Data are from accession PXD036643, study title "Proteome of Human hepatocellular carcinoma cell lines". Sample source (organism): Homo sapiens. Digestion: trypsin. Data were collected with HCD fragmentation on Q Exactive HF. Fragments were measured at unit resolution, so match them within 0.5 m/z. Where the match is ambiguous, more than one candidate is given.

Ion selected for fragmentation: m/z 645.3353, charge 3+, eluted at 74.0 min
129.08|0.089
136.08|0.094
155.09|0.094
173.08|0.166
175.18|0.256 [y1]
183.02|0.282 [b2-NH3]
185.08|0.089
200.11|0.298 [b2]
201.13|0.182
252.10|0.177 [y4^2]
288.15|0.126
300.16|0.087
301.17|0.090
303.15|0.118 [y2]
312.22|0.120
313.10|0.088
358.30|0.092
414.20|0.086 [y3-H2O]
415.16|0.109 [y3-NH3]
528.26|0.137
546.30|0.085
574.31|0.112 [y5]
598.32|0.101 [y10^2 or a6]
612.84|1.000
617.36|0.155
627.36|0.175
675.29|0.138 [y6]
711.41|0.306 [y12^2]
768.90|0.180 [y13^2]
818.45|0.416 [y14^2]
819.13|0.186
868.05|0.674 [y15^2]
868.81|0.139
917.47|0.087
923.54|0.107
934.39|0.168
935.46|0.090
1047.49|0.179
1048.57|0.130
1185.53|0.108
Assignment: AQVVDLLQQELTAAEQR and a sodium ion in place of a proton (+21.982 Da), position not fixed by the fragments 0.90
Source protein: Golgin subfamily B member 1 (GOLGB1, Q14789); Protein positions: 272-288; Species: Homo sapiens; Measured neutral mass: 1932.984 Da